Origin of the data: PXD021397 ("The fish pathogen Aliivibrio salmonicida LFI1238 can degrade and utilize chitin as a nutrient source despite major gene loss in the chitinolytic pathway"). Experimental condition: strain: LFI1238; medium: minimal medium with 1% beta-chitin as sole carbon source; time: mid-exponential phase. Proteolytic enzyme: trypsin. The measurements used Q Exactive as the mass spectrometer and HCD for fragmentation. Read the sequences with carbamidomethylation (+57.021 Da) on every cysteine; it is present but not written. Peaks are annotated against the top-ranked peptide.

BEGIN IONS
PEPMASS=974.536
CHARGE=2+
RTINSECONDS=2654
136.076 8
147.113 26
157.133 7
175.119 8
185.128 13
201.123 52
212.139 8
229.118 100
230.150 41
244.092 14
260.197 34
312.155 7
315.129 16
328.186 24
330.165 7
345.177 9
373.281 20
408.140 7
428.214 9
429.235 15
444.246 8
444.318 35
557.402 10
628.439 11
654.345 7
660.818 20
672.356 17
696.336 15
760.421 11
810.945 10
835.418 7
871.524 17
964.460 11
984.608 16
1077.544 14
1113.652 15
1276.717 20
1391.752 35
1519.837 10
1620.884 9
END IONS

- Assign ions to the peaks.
  147.113 y1
260.197 y2
373.281 y3
444.318 y4
557.402 y5
628.439 y6
871.524 y8
984.608 y9
1113.652 y10
1276.717 y11
1391.752 y12
1519.837 y13
760.421 y13++
1620.884 y14
810.945 y14++
229.118 b2
328.186 b3
429.235 b4
672.356 b6
835.418 b7
964.460 b8
1077.544 b9
660.818 b11++
696.336 b12++
654.345 b6-H2O
201.123 a2
157.133 AI-CO internal
185.128 AI internal
212.139 TK-H2O internal
230.150 TK internal
244.092 NE internal
312.155 EVT-H2O internal
315.129 NEA internal
330.165 EVT internal
345.177 TKD internal
408.140 DYE internal
428.214 INEA internal
444.246 VTKD internal
136.076 imm Y

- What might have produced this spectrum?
  1) VEVTKDYEINEAIALLK (99%)

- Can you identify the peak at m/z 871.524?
  The peak at m/z 871.524 comes from y8, that is, the last 8 residues (NEAIALLK), charge 1+.

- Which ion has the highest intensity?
  What appears at m/z 229.118 is b2, namely the first 2 residues (VE), charge 1+.